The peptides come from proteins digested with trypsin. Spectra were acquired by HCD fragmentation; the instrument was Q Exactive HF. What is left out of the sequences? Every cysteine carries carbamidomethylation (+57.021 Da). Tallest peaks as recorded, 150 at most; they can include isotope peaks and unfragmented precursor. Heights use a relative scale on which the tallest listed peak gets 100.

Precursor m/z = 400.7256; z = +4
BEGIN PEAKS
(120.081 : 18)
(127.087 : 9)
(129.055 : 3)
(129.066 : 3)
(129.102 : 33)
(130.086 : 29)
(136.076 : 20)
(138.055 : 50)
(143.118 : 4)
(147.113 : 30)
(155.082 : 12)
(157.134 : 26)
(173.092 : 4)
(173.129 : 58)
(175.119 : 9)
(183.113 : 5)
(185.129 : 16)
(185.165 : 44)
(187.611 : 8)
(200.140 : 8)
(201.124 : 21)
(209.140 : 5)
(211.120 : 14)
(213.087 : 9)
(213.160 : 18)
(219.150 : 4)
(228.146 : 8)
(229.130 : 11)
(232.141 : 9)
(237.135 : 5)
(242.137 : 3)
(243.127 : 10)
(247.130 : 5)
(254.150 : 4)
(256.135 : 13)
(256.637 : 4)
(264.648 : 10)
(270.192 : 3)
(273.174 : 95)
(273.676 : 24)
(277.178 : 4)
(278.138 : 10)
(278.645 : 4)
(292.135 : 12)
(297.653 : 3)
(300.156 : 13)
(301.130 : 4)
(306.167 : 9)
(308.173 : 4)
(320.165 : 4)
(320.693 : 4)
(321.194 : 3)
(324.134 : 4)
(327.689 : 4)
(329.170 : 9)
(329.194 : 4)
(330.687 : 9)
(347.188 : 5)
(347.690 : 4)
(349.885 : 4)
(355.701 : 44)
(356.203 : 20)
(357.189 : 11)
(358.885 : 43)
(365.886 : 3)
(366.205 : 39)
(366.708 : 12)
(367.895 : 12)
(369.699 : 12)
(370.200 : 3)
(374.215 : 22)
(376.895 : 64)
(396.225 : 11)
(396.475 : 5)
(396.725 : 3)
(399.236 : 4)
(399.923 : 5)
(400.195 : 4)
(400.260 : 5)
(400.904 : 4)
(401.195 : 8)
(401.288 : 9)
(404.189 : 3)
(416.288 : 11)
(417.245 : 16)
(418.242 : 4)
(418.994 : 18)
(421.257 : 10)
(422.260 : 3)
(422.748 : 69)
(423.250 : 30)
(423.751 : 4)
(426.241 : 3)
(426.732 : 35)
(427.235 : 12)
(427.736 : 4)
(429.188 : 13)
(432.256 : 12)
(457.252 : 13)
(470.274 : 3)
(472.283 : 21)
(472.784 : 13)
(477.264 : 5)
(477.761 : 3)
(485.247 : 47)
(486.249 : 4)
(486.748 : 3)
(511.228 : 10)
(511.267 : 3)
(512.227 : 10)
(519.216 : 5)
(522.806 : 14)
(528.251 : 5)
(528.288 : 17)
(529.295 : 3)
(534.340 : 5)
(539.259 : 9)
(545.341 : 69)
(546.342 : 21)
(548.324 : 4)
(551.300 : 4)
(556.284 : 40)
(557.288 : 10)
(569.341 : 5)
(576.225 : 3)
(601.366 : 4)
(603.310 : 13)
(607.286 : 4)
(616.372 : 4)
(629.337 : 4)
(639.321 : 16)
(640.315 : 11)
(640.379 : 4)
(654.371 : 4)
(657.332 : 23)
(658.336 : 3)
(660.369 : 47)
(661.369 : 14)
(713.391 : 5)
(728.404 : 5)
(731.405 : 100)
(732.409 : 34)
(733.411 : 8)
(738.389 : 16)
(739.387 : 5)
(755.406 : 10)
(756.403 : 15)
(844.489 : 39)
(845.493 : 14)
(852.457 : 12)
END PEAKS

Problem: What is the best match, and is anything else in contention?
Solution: AREQATVIADIREK
Estimated confidence: very strong, 99%

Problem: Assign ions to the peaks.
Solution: 147.113 y1 +K; 432.256 y3 +RE; 545.341 y4 +I; 273.174 y4^2; 660.369 y5 +D; 330.687 y5^2; 731.405 y6 +A; 366.205 y6^2; 844.489 y7 +I; 422.748 y7^2; 472.283 y8^2 +V; 522.806 y9^2 +T; 228.146 b2 +AR; 357.189 b3 +E; 485.247 b4 +Q; 243.127 b4^2; 556.284 b5 +A; 278.645 b5^2; 657.332 b6 +T; 329.170 b6^2; 756.403 b7 +V; 129.102 y1-H2O; 130.086 y1-NH3; 713.391 y6-H2O; 211.120 b2-NH3; 539.259 b5-NH3; 639.321 b6-H2O; 320.165 b6-H2O^2; 738.389 b7-H2O; 369.699 b7-H2O^2; 852.457 b8-NH3; 426.241 b8-H2O^2; 426.732 b8-NH3^2; 329.194 a3; 457.252 a4; 528.288 a5; 629.337 a6; 728.404 a7; 396.225 parent-H2O^4; 155.082 AT-H2O internal; 157.134 IA-CO internal; 173.092 AT internal; 173.129 TV-CO internal; 183.113 TV-H2O internal; 185.129 IA internal; 185.165 VI-CO internal; 201.124 TV internal; 213.160 VI internal; 270.192 IR internal; 300.156 IAD internal; 399.236 IRE internal; 273.676 y4^2 13C; 366.708 y6^2 13C; 370.200 b7-H2O^2 13C; 396.475 parent-H2O^4 13C; 396.725 parent-H2O^4 13C2; 423.250 y7^2 13C; 423.751 y7^2 13C2; 427.235 b8-NH3^2 13C; 427.736 b8-NH3^2 13C2; 472.784 y8^2 13C; 486.249 b4 13C; 529.295 a5 13C; 546.342 y4 13C; 557.288 b5 13C; 658.336 b6 13C; 661.369 y5 13C; 732.409 y6 13C; 733.411 y6 13C2; 739.387 b7-H2O 13C; 845.493 y7 13C

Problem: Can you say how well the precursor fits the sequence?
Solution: Since the calculated m/z is 400.7258, the error works out to -0.5 ppm.

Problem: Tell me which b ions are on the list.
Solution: b2, b3, b4, b5, b6 and b7.

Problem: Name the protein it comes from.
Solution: H-NS histone family protein (H16_B0227, Q0K4P6), residues 23 to 36.

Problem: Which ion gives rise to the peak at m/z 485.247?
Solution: m/z 485.247 is labelled b4, which refers to the first 4 residues (AREQ), charge 1+.